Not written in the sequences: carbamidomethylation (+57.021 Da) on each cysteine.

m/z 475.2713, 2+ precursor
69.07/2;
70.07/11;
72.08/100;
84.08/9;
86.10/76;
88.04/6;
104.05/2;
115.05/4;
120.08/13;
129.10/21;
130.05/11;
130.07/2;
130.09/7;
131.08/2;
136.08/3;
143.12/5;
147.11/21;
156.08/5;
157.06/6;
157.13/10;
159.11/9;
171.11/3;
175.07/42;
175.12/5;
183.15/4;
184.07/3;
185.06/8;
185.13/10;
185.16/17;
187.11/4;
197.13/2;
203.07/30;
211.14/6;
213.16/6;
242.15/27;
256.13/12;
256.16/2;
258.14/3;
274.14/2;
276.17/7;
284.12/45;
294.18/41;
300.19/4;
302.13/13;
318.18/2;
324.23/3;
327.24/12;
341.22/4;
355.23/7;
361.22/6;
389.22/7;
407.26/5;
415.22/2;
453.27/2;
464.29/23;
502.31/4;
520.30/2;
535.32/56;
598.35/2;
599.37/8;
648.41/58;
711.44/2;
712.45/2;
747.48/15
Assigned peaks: y1 +K (147.11) | y2 +F (294.18) | y3 +L (407.26) | y4 +G (464.29) | y5 +A (535.32) | y6 +I (648.41) | y7 +V (747.48) | b2 +DS (203.07) | b3 +V (302.13) | b4 +I (415.22) | y1-H2O (129.10) | y1-NH3 (130.09) | y2-H2O (276.17) | b2-H2O (185.06) | b3-H2O (284.12) | a1 (88.04) | a2 (175.07) | a3 (274.14) | GL-CO internal (143.12) | SV-CO internal (159.11) | GL internal (171.11) | VI-CO internal (185.16) | SV internal (187.11) | VI internal (213.16) | IAG internal (242.15) | SVI internal (300.19) | GLF internal (318.18) | VIAG internal (341.22) | immonium V (72.08) | immonium K-NH3 (84.08) | immonium L/I (86.10) | immonium F (120.08)
Suggested sequence: DSVIAGLFK, very strong
Theoretical neutral mass: 948.5280 Da
Mass error: +0.0 ppm
Explained intensity: 81%
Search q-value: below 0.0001
Protein match: Dihydrolipoyl dehydrogenase (lpdA, Q0RFF4)
Protein positions: 92-100
Taxon: Frankia alni
Measured neutral mass: 948.528 Da
Order not fixed by the main ion series: D1-S2
Likely co-fragmented peptide: IAAVKDLLPLLEK, 3+, precursor 474.97. Ions: b2 (185.13) | b3 (256.16) | b4 (355.23) | b6 (598.35) | y5 (599.37) | b7 (711.44)

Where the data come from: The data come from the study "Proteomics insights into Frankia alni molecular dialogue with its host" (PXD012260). The material is from Frankia alni ACN14a. Sample conditions: strain: ACN14a. Protease used: trypsin. Data were collected on Q Exactive.